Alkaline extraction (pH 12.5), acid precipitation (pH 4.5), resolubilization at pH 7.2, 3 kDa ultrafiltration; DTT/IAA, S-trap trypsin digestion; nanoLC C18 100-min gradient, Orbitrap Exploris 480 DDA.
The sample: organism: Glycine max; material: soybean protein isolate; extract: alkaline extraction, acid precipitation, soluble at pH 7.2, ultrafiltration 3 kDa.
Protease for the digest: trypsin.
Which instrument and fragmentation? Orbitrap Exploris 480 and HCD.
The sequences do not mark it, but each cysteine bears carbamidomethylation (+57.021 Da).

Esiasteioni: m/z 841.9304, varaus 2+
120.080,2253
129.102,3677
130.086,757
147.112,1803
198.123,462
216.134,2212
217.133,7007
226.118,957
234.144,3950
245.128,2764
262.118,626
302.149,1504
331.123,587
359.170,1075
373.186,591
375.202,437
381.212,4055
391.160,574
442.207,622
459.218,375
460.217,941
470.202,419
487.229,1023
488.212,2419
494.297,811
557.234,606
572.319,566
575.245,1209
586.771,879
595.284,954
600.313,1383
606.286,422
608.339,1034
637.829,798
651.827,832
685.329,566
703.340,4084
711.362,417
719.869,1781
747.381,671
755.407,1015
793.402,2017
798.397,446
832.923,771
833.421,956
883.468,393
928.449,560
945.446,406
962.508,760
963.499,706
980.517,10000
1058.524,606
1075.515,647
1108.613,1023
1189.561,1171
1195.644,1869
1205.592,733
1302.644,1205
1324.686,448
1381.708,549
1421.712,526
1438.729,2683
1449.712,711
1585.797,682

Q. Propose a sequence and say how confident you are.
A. PFGGESKPQFNIFSK
Conf.: 99%
Alternative assignments: nothing close

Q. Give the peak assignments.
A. imm. F at 120.080, y1-H2O at 129.102, y1-NH3 at 130.086, y1 at 147.112, PQ-CO internal at 198.123, y2-H2O at 216.134, a2 at 217.133, PQ internal at 226.118, y2 at 234.144, b2 at 245.128, FN internal at 262.118, b3 at 302.149, GGES internal at 331.123, b4 at 359.170, PQF internal at 373.186, FNI internal at 375.202, y3 at 381.212, FGGE internal at 391.160, a5 at 460.217, b5-H2O at 470.202, PQFN internal at 487.229, b5 at 488.212, y4 at 494.297, b6-H2O at 557.234, b6 at 575.245, b11-NH3++ at 586.771, b11++ at 595.284, PQFNI internal at 600.313, y5 at 608.339, b12++ at 651.827, b7-H2O at 685.329, b7 at 703.340, y13++ at 719.869, PQFNIF internal at 747.381, y6 at 755.407, y14++ at 793.402, p-H2O++ at 832.923, p-NH3++ at 833.421, y7 at 883.468, b9 at 928.449, y8-H2O at 962.508, y8-NH3 at 963.499, y8 at 980.517, b10 at 1075.515, y9 at 1108.613, b11 at 1189.561, y10 at 1195.644, b12 at 1302.644, y11 at 1324.686, y12 at 1381.708, y13-NH3 at 1421.712, y13 at 1438.729, b13 at 1449.712, y14 at 1585.797

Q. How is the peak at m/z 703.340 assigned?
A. Peak m/z 703.340 -> b7: the first 7 residues (PFGGESK), charge 1+.

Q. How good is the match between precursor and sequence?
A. From the calculated m/z, 841.9305, an error of -0.1 ppm follows.

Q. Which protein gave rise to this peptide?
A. Sucrose-binding protein (SBP, Q04672, Glycine max), residues 303 to 317; it is shared, with other genes numbering 1.

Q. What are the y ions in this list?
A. y1, y2, y3, y4, y5, y6, y7, y8, y9, y10, y11, y12, y13 and y14.